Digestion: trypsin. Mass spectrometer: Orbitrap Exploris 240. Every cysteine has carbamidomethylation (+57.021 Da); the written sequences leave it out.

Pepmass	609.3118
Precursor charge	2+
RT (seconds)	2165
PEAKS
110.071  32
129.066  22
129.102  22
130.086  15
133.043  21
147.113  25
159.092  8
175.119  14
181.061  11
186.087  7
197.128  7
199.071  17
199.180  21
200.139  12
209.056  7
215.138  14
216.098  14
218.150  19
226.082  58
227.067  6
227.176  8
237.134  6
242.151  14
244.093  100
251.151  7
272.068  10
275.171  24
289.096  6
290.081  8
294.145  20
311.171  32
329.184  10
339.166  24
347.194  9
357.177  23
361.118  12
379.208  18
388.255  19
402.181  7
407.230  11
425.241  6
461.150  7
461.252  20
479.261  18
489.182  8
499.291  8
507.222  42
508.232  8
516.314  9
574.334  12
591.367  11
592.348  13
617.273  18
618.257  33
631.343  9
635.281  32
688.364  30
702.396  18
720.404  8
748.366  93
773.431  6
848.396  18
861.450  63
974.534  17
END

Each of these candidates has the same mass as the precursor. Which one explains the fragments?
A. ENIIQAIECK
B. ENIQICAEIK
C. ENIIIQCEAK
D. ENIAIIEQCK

The peptide is ENIIIQCEAK (C). Tally of matched b and y ions: 6 for A, 5 for B, 10 for C and 6 for D.

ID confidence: 99%
Peak assignments: 147.113 [y1] | 218.150 [y2] | 347.194 [y3] | 507.222 [y4] | 635.281 [y5] | 748.366 [y6] | 861.450 [y7] | 974.534 [y8] | 244.093 [b2] | 357.177 [b3] | 129.102 [y1-18] | 130.086 [y1-17] | 200.139 [y2-18] | 617.273 [y5-18] | 618.257 [y5-17] | 479.261 [y8-17^2+] | 226.082 [b2-18] | 227.067 [b2-17] | 339.166 [b3-18] | 216.098 [a2] | 329.184 [a3] | 199.180 [int(II-28)] | 227.176 [int(II)] | 242.151 [int(IQ)] | 272.068 [int(CE-18)] | 289.096 [int(QC)] | 290.081 [int(CE)] | 361.118 [int(CEA)] | 402.181 [int(IQC)] | 133.043 [immonium C(cam)]